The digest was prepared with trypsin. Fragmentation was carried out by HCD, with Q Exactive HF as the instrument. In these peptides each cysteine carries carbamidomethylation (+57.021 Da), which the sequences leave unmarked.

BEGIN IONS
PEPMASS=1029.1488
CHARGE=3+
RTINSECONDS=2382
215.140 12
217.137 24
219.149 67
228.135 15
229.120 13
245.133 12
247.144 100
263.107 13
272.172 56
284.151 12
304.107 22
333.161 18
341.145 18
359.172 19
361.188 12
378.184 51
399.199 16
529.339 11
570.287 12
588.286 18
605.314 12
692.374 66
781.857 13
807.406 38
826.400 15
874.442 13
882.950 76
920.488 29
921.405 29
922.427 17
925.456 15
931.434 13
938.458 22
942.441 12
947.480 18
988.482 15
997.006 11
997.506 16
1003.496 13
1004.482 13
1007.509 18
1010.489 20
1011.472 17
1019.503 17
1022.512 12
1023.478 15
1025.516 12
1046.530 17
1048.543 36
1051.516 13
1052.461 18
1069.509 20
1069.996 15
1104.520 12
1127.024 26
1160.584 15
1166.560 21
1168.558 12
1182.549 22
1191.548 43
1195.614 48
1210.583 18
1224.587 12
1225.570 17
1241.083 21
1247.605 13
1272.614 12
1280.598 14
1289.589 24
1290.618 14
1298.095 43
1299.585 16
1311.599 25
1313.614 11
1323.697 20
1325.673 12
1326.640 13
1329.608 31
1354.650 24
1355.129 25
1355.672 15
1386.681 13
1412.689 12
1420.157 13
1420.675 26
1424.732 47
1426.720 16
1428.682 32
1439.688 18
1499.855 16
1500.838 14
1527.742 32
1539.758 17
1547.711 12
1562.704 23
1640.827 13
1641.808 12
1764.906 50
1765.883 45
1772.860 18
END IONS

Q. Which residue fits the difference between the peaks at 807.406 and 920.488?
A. The peaks are 113.082 apart, matching leucine or isoleucine (L/I) with residue mass 113.084.

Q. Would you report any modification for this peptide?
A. No, none.

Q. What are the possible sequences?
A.
#1 FVMINVEDDEEPQDTKFQIDGSYIPR - 99%

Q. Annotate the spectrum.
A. {"272.17": "y2 +PR", "692.37": "y6", "807.41": "y7 +D", "920.49": "y8 +I", "1048.54": "y9 +Q", "1195.61": "y10 +F", "1323.70": "y11 +K", "1424.73": "y12 +T", "1539.76": "y13 +D", "1764.91": "y15 +PQ", "882.95": "y15²⁺", "947.48": "y16²⁺ +E", "1069.51": "y18²⁺ +DE", "1127.02": "y19²⁺ +D", "1191.55": "y20²⁺ +E", "1241.08": "y21²⁺ +V", "1298.10": "y22²⁺ +N", "1354.65": "y23²⁺ +I", "1420.16": "y24²⁺ +M", "247.14": "b2 +FV", "378.18": "b3 +M", "605.31": "b5 +IN", "874.44": "y15-NH3²⁺", "938.46": "y16-H2O²⁺", "1003.50": "y17-NH3²⁺", "1182.55": "y20-H2O²⁺", "1289.59": "y22-NH3²⁺", "588.29": "b5-NH3", "931.43": "b8-NH3", "219.15": "a2", "1023.48": "parent-NH3³⁺", "217.14": "internal-MI-CO", "228.14": "internal-IN", "229.12": "internal-VE", "245.13": "internal-MI", "341.15": "internal-PQD", "570.29": "internal-PQDTK"}

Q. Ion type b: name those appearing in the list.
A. b2, b3 and b5.

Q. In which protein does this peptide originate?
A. Thioredoxin domain-containing protein 12 (pdam_00022794, A0A3M6UI01, Pocillopora damicornis), residues 114 to 139; the same sequence is also encoded elsewhere (other genes: 1).